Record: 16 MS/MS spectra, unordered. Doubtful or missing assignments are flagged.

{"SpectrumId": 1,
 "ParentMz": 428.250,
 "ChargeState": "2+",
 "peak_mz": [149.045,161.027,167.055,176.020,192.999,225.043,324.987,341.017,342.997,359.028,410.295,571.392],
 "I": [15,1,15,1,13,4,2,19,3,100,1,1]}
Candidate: LPLDLER
Confidence: speculative
Could also be: none in contention
Fragment ions: nothing assigned

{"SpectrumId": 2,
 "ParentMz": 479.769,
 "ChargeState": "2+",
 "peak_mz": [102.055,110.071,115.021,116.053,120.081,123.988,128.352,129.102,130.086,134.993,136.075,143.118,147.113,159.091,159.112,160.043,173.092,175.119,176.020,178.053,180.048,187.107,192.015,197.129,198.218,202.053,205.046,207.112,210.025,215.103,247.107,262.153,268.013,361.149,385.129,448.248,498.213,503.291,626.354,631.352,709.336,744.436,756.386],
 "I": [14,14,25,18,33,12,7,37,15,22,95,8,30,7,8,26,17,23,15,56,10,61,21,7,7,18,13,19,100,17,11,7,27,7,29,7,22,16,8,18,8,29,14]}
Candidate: DVLQQLSR
Confidence: good
Could also be: none in contention
Share of listed intensity explained: 18%
Fragment ions:
175.119 → y1+
187.107 → a2+
215.103 → b2+
262.153 → y2+
503.291 → y4+
631.352 → y5+
744.436 → y6+

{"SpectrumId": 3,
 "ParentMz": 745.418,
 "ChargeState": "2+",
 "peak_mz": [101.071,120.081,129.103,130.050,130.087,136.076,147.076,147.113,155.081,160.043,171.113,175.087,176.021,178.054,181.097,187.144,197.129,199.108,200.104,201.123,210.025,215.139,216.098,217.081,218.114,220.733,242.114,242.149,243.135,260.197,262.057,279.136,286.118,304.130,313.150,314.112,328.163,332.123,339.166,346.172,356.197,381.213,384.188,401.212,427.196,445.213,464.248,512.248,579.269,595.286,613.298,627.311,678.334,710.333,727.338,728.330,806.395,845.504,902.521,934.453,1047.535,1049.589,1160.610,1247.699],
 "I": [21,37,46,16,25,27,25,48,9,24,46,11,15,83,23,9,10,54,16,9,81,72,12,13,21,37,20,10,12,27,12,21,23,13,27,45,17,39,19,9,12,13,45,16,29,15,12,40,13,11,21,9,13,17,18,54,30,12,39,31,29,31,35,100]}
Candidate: no reliable match

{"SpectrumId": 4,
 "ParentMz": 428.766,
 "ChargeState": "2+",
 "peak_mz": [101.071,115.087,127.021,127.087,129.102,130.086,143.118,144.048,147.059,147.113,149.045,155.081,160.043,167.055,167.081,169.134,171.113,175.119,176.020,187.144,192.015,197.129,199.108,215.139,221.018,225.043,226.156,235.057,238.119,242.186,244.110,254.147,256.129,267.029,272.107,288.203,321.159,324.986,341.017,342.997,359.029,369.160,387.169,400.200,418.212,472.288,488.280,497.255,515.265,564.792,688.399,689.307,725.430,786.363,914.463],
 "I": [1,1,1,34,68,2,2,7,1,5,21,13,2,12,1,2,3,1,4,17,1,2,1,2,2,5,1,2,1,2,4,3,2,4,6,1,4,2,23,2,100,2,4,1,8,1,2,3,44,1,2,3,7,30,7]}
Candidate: no peptide assigned

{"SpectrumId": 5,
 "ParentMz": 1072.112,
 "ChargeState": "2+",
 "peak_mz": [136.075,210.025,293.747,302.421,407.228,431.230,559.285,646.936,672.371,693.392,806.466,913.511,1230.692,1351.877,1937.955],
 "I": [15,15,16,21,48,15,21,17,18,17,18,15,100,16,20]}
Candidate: GAYGPLIQIPLAGTAVTIPYK
Confidence: tentative
Could also be: none in contention
Fragment ions:
136.075 → immonium Y
407.228 → y3+
431.230 → int. YGPL
559.285 → b6+
672.371 → b7+
913.511 → b9+

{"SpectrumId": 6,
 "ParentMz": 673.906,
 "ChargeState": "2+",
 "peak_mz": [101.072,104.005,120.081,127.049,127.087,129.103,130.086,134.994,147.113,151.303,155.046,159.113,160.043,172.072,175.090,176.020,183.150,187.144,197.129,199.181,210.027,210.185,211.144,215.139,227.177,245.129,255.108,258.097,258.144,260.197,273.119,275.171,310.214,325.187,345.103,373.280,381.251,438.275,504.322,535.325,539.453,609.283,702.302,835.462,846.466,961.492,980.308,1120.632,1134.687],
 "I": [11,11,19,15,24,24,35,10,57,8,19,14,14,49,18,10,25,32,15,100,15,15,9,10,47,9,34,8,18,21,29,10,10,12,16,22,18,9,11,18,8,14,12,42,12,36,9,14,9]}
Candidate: ILTAITAQFLQK
Confidence: good
Could also be: none in contention
Share of listed intensity explained: 42%
Fragment ions:
101.072 → immonium Q
120.081 → immonium F
129.103 → y1-H2O+
130.086 → y1-NH3+
147.113 → y1+
199.181 → a2+
227.177 → b2+
258.144 → y2-NH3+
275.171 → y2+
310.214 → b3-H2O+
381.251 → b4-H2O+
535.325 → y4+
835.462 → y7+
1120.632 → y10+

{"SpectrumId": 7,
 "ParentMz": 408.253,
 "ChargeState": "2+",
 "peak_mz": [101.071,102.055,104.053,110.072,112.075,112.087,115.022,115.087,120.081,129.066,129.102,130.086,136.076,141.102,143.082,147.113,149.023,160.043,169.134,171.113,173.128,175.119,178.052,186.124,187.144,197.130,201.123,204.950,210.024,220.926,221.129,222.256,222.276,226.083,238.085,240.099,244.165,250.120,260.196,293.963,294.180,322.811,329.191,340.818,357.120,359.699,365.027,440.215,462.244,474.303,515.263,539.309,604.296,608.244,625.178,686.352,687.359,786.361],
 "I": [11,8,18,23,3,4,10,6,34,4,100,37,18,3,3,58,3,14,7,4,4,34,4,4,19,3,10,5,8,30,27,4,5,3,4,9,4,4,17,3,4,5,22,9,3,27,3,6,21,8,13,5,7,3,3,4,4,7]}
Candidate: unknown

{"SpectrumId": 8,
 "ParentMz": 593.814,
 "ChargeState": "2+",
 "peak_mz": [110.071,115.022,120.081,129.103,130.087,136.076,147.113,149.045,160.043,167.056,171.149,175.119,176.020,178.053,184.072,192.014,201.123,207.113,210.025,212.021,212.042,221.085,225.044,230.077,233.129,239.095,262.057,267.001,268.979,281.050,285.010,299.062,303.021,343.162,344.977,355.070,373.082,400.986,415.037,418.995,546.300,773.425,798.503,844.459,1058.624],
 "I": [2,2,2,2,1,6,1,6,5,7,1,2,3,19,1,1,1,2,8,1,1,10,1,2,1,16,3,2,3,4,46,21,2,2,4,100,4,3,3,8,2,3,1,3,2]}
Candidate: NDLANLGNTVR
Confidence: tentative
Could also be: none in contention
Fragment ions:
175.119 → y1+
230.077 → b2+
343.162 → b3+
546.300 → y5+
773.425 → y7+
844.459 → y8+

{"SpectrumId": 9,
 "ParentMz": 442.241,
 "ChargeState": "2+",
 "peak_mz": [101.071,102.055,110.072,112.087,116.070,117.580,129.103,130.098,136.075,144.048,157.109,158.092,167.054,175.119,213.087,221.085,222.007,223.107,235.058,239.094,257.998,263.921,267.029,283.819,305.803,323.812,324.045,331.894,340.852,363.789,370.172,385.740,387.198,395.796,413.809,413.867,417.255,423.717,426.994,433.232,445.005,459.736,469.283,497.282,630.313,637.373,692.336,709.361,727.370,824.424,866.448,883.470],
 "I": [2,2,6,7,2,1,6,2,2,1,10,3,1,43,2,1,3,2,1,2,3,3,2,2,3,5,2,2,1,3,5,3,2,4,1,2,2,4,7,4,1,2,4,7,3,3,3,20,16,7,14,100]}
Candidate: RPSGVPDR
Confidence: fair
Could also be: none in contention
Fragment ions:
112.087 → immonium R-NH3
157.109 → y1-H2O+
158.092 → y1-NH3+
175.119 → y1+
370.172 → y3-NH3+
387.198 → y3+
433.232 → precursor-H2O++
469.283 → a5+
497.282 → b5+
630.313 → y6+
692.336 → b7-NH3+
709.361 → b7+
727.370 → y7+
883.470 → precursor+

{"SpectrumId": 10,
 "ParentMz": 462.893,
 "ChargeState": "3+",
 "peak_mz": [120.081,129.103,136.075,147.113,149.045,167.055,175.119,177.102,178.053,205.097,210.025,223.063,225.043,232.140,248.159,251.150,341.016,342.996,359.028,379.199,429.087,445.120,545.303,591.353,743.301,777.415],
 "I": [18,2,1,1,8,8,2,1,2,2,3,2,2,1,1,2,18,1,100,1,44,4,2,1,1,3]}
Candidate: LHDFDDVEQIR
Confidence: fair
Could also be: none in contention
Fragment ions:
120.081 → immonium F
175.119 → y1+
251.150 → b2+
545.303 → y4+
743.301 → b6+

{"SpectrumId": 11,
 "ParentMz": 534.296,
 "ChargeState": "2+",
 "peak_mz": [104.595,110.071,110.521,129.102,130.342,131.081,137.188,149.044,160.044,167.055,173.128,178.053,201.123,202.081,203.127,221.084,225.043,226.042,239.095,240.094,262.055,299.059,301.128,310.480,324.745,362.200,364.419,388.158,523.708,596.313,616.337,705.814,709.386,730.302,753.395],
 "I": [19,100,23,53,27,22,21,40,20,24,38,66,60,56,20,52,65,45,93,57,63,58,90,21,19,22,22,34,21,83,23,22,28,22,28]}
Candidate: SITRTFASGK
Confidence: tentative
Could also be: none in contention
Fragment ions:
129.102 → y1-H2O+
173.128 → a2+
201.123 → b2+
362.200 → y4+

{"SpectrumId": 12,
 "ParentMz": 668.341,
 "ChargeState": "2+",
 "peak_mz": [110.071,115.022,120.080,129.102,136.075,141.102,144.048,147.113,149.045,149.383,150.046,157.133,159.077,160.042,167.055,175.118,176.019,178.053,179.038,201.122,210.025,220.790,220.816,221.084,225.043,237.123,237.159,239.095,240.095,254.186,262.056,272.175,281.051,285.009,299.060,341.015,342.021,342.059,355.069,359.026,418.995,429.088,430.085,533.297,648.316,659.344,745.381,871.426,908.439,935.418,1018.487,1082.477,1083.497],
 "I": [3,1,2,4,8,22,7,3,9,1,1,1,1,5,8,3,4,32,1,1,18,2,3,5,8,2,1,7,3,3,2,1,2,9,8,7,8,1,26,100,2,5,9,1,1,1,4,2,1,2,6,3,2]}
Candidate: unidentified

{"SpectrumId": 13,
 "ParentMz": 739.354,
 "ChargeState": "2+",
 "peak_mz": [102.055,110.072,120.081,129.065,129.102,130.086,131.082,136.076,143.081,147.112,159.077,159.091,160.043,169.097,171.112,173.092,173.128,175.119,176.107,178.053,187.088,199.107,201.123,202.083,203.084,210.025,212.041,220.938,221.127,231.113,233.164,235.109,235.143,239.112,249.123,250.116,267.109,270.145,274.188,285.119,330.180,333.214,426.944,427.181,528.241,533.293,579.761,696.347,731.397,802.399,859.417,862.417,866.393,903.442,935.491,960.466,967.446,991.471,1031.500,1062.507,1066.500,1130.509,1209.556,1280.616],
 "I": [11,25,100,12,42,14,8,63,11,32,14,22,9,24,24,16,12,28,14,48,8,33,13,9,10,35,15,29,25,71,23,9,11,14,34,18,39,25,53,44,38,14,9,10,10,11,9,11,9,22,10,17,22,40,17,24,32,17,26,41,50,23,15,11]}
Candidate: FTVYTSSELQM(+15.99)R
Confidence: fair
Could also be: none in contention
Fragment ions:
102.055 → immonium E
120.081 → immonium F
136.076 → immonium Y
175.119 → y1+
221.127 → a2+
231.113 → b2-H2O+
249.123 → b2+
330.180 → b3-H2O+
802.399 → y7-CH4SO+
866.393 → y7+
967.446 → y8+
1130.509 → y9+

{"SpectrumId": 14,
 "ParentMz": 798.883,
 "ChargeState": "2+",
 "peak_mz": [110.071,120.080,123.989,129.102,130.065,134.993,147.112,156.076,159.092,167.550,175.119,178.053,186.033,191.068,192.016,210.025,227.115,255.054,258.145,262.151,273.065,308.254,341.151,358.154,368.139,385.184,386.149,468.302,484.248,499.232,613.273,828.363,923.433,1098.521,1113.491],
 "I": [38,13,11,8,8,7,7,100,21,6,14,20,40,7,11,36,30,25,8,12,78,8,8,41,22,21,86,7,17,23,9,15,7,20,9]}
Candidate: no confident match

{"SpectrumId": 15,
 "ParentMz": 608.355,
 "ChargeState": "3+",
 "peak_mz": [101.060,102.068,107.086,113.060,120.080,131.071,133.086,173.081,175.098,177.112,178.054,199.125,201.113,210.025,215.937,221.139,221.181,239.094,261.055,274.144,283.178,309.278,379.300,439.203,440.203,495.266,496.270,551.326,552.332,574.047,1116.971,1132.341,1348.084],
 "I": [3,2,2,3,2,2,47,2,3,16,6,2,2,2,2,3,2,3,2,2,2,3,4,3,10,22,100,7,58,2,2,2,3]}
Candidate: no peptide assigned

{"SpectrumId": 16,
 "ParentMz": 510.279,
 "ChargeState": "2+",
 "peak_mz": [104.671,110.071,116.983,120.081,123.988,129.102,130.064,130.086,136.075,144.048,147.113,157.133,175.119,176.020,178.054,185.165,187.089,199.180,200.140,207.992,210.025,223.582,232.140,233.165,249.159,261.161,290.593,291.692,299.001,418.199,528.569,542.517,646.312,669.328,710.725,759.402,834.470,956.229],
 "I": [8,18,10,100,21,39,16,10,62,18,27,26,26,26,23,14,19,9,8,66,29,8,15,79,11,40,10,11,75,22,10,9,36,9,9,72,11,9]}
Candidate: FILVEGEGR
Confidence: fair
Could also be: none in contention
Fragment ions:
120.081 → immonium F
175.119 → y1+
232.140 → y2+
233.165 → a2+
261.161 → b2+
418.199 → y4+
646.312 → y6+
759.402 → y7+

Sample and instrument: Proteins were proteolysed with trypsin. MS used: Orbitrap Fusion. The peak lists were processed by MaxQuant, which moves fragments of known charge to their 1+ m/z.